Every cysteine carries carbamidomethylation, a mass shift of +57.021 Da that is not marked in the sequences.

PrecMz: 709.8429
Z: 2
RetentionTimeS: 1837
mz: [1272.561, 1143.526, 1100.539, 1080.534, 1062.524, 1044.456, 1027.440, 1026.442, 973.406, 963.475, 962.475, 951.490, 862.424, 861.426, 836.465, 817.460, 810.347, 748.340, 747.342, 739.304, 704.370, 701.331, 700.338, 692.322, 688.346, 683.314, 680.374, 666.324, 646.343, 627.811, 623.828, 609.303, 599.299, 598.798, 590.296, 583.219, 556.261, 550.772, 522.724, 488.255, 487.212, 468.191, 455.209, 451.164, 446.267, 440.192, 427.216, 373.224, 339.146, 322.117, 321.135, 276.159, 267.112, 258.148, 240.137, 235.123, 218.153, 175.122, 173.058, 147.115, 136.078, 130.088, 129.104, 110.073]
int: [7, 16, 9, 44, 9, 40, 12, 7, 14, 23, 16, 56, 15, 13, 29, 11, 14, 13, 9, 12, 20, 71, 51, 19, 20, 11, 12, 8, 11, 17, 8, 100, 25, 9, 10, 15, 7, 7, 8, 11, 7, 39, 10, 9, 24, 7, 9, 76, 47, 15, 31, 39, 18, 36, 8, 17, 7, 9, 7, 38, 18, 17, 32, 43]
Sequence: SNHEN(+0.98)GVAYAVEK - very strong
Modifications: deamidation on N5
Molecular formula: C60H91N17O23
Precursor mass error: +16.8 ppm
Intensity explained: 65%
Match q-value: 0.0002
Source protein: Sugar-phosphatase (yidA, A0AAW9JXU7)
Taxon: Carnobacterium maltaromaticum
Precursor neutral mass: 1417.671 Da
Residues the ladder does not order: G6-V7
Identified fragments:
- 110.07: immonium H
- 129.10: y1-H2O
- 130.09: y1-NH3
- 136.08: immonium Y
- 147.12: y1
- 173.06: N(+0.98)G internal
- 258.15: y2-H2O
- 267.11: HE internal
- 276.16: y2
- 321.14: b3-H2O
- 322.12: b3-NH3
- 339.15: b3
- 440.19: a4
- 446.27: y4
- 451.16: b4-NH3
- 468.19: b4
- 487.21: b9^2
- 522.72: b10^2
- 583.22: b5
- 609.30: y11^2
- 666.32: y12^2
- 680.37: y6
- 701.33: precursor-NH3^2
- 739.30: b7
- 810.35: b8
- 836.47: y8
- 951.49: y9
- 973.41: b9
- 1026.44: b10-H2O
- 1044.46: b10
- 1062.52: y10-H2O
- 1080.53: y10
- 1143.53: b11
- 1272.56: b12

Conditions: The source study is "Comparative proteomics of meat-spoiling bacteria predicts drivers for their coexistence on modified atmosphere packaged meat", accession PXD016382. Conditions of this sample: material: bacterial cells; medium: meat simulation medium; time: exponential growth phase. The enzyme used for digestion was trypsin. Instrument = Q Exactive HF-X; fragmentation = HCD.